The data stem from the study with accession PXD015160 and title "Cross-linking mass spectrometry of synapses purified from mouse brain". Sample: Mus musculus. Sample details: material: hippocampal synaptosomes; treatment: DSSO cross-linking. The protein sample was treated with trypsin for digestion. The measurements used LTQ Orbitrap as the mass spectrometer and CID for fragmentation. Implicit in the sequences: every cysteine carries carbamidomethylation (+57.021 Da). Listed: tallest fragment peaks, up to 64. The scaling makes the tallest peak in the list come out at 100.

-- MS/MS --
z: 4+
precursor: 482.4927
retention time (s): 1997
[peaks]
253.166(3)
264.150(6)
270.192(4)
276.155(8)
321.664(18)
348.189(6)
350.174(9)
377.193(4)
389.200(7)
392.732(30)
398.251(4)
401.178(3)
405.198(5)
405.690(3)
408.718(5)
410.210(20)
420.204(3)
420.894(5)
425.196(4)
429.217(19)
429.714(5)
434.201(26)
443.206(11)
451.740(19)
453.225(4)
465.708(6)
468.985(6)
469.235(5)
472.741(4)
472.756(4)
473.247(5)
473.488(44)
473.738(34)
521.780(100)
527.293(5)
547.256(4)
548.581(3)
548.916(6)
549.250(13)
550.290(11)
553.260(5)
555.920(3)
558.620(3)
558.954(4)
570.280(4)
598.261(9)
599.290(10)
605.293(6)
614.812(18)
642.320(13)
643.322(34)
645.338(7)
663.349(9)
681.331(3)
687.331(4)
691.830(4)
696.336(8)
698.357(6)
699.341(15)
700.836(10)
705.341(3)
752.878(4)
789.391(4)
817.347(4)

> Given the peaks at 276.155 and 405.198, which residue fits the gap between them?
Measured gap 129.043 versus residue mass 129.043: a match to glutamate (E).

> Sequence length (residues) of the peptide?
Residue count: 17.

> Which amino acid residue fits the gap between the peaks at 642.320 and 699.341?
gap=57.021; residue=glycine (G); residue mass=57.021

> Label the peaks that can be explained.
276.155: y2 | 405.198: y3 | 789.391: y7 | 521.780: y9(2+) | 348.189: y9(3+) | 550.290: y10(2+) | 614.812: y11(2+) | 410.210: y11(3+) | 643.322: y12(2+) | 429.217: y12(3+) | 700.836: y13(2+) | 553.260: y15(3+) | 605.293: y16(3+) | 270.192: b2 | 398.251: b3 | 527.293: b4 | 264.150: b4(2+) | 642.320: b5 | 321.664: b5(2+) | 699.341: b6 | 350.174: b6(2+) | 443.206: b8(2+) | 705.341: b13(2+) | 691.830: y13-H2O(2+) | 253.166: b2-NH3 | 681.331: b6-H2O | 405.690: b7-H2O(2+) | 434.201: b8-H2O(2+) | 696.336: b13-H2O(2+) | 752.878: b14-H2O(2+)

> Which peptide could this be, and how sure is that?
IRQEDGQ[+0.9840]GPRPSSIEEK (very strong)

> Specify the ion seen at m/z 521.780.
m/z 521.780 represents y9(2+), namely the last 9 residues (PRPSSIEEK), charge 2+.